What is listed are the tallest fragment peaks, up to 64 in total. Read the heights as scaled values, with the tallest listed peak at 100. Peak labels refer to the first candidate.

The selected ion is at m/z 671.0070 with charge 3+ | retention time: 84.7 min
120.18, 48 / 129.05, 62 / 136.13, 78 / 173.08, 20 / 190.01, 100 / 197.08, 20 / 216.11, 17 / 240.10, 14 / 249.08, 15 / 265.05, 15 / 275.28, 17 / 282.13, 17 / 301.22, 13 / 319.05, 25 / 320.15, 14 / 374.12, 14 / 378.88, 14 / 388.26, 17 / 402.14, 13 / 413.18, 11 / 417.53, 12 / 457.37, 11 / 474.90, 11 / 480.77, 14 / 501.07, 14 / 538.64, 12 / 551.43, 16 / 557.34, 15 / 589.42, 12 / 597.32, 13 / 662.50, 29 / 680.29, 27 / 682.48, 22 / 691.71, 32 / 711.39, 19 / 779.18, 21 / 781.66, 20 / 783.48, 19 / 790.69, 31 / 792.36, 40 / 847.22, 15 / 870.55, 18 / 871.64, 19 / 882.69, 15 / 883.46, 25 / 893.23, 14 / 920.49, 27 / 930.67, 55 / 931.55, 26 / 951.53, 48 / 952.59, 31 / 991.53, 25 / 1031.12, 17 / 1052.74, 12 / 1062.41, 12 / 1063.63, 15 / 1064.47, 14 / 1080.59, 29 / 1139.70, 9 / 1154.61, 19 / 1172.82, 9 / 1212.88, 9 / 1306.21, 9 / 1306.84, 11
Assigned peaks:
190.01 b1
136.13 imm Y
129.05 y1-H2O
951.53 y8
790.69 y14++
952.59 y8 isotope
680.29 y5
319.05 b2
682.48 y12++
388.26 y3
275.28 y2
551.43 y4
847.22 y15++
597.32 y10++
1306.84 y11
Peptide: [Acetyl]-M[Oxidation]ELSEGNLQGLTEYLKK
Reliability: 0.99
Modified residues: acetylation on the N-terminus and oxidation on M1
Molecular formula: C87H143N21O31S
Error: +0.6 ppm
Cleavages seen: 11 of 16
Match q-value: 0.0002
Measured neutral mass: 2009.999 Da

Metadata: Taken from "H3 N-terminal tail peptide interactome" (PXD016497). Species: Xenopus laevis. The sample: material: egg extract; extract: biotinylated H3.3 N-terminal tail peptide pull-down, streptavidin beads. Cleaved with trypsin. Run on Orbitrap Fusion, fragmented with HCD. The fragment scans are low resolution (about ±0.5 m/z).